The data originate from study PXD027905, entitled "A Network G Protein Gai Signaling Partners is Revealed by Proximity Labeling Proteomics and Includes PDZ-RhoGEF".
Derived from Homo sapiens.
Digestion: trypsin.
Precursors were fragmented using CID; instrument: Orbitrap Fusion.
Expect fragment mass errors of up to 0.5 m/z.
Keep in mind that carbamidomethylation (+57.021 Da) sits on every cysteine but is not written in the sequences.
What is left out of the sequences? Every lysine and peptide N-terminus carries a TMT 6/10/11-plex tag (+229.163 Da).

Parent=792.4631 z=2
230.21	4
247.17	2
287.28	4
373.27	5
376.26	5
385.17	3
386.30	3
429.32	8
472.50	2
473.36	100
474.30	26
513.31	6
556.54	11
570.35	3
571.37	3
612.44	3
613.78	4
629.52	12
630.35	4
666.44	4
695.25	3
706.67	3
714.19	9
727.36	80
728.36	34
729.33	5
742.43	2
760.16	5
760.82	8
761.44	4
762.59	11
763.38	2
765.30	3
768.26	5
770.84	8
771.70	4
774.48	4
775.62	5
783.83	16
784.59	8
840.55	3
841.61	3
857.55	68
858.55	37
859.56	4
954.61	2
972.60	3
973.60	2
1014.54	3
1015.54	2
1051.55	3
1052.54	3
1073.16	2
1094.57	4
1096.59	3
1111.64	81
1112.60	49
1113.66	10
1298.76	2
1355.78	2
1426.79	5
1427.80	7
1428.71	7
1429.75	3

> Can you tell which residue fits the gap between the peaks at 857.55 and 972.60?
Subtraction gives 115.05, which matches the residue mass of aspartate (D) (115.03).

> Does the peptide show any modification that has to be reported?
The answer is no.

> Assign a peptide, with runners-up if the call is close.
GPEVDIRDPK (99%)

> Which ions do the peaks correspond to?
473.36 is y2; 1111.64 is b8; 727.36 is b5; 857.55 is y5; 1112.60 is b8 13C; 858.55 is y5 13C; 728.36 is b5 13C; 474.30 is y2 13C; 556.54 is b8 2+; 429.32 is y5 2+; 513.31 is b3; 376.26 is y1; 1094.57 is b8-NH3; 287.28 is b1; 612.44 is b4; 570.35 is y3-H2O; 972.60 is y6; 954.61 is y6-H2O

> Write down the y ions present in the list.
y1, y2, y5 and y6.

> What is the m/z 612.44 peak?
m/z 612.44 = b4; the first 4 residues (GPEV), charge 1+.